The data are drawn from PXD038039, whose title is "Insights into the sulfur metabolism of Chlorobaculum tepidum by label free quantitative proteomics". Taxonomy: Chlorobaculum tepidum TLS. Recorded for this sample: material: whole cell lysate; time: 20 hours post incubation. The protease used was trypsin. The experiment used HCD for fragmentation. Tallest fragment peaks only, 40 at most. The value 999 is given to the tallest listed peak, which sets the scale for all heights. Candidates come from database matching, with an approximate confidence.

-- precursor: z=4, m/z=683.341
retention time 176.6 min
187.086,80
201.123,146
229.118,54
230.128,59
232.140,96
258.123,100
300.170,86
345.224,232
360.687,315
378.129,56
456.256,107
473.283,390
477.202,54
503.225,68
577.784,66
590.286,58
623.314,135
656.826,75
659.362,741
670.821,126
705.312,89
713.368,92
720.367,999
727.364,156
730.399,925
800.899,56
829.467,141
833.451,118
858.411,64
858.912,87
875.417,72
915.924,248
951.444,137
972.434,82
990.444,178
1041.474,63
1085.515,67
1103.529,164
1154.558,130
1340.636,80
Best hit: AAFDQHKNELWLFDDAVAWQLGR - 99%
Mods: none; Formula: C126H180N34O35; Calculated monoisotopic mass: 2729.3350 Da; Matched intensity: 61%; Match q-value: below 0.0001; Source protein: Organic solvent tolerance-like N-terminal domain-containing protein (CT2096, Q8KAR0); Measured neutral mass: 2729.335 Da
Fragment matches:
230.128 internal-AW-28
232.140 y2
258.123 internal-AW
300.170 internal-LW
345.224 y3
378.129 internal-FDD
456.256 y4-17
473.283 y4
577.784 b10^2
659.362 y5
670.821 b11^2
713.368 y6-17
727.364 b12^2
730.399 y6
800.899 b13^2
829.467 y7
858.411 b14^2
858.912 b14^2 13C
915.924 b15^2
951.444 b16^2
1041.474 b9
1154.558 b10
1340.636 b11